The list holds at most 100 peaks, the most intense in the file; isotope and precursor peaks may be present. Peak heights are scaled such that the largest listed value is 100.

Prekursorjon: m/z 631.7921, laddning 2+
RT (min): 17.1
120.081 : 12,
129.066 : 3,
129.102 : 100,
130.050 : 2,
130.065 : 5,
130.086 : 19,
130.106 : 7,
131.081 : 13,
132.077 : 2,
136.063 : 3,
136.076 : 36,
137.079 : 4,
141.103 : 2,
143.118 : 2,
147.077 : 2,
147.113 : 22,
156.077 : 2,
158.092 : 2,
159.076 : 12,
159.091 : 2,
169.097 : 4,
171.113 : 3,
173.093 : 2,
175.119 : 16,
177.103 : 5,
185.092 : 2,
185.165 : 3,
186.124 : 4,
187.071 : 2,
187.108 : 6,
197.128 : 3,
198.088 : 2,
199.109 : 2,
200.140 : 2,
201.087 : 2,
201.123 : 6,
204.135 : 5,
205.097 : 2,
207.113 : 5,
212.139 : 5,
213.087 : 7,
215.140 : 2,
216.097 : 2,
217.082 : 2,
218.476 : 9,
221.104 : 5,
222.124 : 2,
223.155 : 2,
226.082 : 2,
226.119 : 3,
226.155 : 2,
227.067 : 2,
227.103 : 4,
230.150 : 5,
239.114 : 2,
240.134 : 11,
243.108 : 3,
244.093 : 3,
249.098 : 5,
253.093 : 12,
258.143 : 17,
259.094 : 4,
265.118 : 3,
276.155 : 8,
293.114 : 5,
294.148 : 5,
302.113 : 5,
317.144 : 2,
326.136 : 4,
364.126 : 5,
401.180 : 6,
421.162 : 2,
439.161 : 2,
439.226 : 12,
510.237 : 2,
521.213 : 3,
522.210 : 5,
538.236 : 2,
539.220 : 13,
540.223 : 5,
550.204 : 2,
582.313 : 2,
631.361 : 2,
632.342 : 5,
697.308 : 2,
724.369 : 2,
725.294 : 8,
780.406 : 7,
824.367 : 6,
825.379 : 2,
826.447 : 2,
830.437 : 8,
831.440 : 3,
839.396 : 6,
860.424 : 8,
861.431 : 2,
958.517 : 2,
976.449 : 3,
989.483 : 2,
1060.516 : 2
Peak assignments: 147.113 is y1 +K, 276.155 is y2 +E, 439.226 is y3 +Y, 724.369 is y5 +WV, 839.396 is y6 +D, 976.449 is y7 +H, 159.076 is b2 +SA, 539.220 is b5 +QHD, 725.294 is b6 +W, 824.367 is b7 +V, 129.102 is y1-H2O, 130.086 is y1-NH3, 258.143 is y2-H2O, 521.213 is b5-H2O, 131.081 is a2, 697.308 is a6, 401.180 is int DWV, 136.076 is Imm-Y, 159.091 is Imm-W, 137.079 is Imm-Y isotope, 540.223 is b5 isotope
Interpretation: SAQHDWVYEK
Estimated probability: 0.99
Formula: C57H79N15O18 | Precursor mass error: -2.5 ppm | Share of listed intensity explained: 49% | From protein: Nucleoside diphosphate kinase (AA0117_g2550, A0A177DRK5) | Measured neutral mass: 1261.570 Da | Order taken from the database: S1-A2

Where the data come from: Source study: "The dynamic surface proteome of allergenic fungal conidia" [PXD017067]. Conditions of this sample: organism: Alternaria alternata; material: resting conidia. The sample was digested using trypsin. Acquisition instrument: Q Exactive.